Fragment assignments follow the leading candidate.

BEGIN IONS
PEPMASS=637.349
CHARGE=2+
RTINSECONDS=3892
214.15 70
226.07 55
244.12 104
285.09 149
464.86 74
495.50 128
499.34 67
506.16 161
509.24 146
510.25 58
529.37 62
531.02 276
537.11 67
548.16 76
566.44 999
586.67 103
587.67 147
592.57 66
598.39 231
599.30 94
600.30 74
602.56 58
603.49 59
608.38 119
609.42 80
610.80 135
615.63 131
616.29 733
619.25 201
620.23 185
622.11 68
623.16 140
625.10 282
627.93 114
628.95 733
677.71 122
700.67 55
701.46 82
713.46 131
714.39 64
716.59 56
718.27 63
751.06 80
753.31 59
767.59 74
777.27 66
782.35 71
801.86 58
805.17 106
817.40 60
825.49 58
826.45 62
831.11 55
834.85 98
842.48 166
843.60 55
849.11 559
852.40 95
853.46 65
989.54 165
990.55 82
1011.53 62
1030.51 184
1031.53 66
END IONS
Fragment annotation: {"y(9)^2": 531.02, "y(5)": 598.39, "b(9)": 1030.51, "y(7)": 842.48, "y(8)": 989.54, "b(3)": 285.09, "y(6)": 713.46, "y(8)^2": 495.50, "y(2)": 244.12, "y(5)+i": 599.30, "y(8)+i": 990.55, "b(2)": 214.15, "y(4)": 499.34, "b(9)+i": 1031.53, "y(6)+i": 714.39, "y(7)-NH3": 825.49, "y(7)+i": 843.60, "y(2)-H2O": 226.07}
Candidate sequences:
1) [Carbamyl]-GIAFEDVRVPK	0.75
2) something else	0.25
Measured neutral mass: 1272.683 Da

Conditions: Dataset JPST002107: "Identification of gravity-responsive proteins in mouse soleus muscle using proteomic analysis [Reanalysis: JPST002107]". The sample derives from Mus musculus. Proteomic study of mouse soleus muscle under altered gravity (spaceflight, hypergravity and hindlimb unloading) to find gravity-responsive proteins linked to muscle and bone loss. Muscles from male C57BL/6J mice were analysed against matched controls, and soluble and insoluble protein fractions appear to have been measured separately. Peptides were generated by digestion with trypsin. MS2 spectra: CID, acquired on LTQ Orbitrap Elite. Fragment m/z values are accurate only to about 0.5.